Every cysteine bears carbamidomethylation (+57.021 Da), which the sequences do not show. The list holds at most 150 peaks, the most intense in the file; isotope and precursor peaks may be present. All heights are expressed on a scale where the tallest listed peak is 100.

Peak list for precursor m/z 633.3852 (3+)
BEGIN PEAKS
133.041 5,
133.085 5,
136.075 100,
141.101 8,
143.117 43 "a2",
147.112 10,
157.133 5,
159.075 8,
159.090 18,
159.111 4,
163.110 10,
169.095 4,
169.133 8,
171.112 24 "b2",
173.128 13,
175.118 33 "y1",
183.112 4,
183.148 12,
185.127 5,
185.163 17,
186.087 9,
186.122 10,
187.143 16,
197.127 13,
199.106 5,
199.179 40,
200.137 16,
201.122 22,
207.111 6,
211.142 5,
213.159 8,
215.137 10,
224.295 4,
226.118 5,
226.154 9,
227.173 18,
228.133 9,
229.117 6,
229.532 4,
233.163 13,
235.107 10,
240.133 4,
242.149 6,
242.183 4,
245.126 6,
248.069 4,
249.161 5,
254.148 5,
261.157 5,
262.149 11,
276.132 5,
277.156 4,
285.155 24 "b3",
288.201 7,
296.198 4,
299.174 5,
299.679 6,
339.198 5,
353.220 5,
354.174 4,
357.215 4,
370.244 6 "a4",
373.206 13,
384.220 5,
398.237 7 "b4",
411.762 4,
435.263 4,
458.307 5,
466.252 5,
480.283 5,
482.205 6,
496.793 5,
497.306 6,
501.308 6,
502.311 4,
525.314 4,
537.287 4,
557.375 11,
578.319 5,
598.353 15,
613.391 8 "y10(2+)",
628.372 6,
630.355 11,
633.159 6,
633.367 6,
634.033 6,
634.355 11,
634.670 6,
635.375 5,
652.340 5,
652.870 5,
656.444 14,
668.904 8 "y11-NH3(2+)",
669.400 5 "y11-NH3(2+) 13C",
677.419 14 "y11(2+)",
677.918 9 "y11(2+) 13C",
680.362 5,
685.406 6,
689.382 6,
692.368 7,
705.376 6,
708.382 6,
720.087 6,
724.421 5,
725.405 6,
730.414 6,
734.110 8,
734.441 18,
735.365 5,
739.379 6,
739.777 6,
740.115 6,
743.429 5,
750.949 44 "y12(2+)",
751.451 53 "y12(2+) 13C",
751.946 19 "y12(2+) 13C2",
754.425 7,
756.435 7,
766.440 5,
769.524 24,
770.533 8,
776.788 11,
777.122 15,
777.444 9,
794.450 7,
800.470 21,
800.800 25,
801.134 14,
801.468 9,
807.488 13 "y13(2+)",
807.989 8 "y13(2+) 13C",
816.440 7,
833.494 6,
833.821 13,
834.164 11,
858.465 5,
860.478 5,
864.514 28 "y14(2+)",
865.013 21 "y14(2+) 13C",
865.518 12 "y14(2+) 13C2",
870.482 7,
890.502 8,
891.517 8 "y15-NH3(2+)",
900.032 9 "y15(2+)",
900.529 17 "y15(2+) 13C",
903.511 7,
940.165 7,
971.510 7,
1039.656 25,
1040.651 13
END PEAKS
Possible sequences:
- VANIFQQIQLVLLSRR, probability 0.90
Chemical formula: C86H148N26O22
Calculated monoisotopic mass: 1897.1262 Da
Error: +4.0 ppm
Bonds covered: 7 of 15
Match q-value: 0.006
Neutral mass: 1897.134 Da

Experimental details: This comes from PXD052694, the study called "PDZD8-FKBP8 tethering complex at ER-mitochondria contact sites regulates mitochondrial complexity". Species: Mus musculus. Biotin 50 µM 30 min labeling; SDS lysis, acetone precipitation, urea denaturation, reduction/alkylation, trypsin digestion, streptavidin bead enrichment of biotinylated peptides; nano-LC C18 120 min gradient, Q Exactive Plus, top-15 HCD DDA. Sample details: strain: Neuro2a; material: cells; genotype: Pdzd8-V5-TurboID knock-in; treatment: biotin; dose: 50 µM; time: 30 min; medium: DMEM complete; extract: streptavidin-enriched biotinylated peptides. The digestion used trypsin.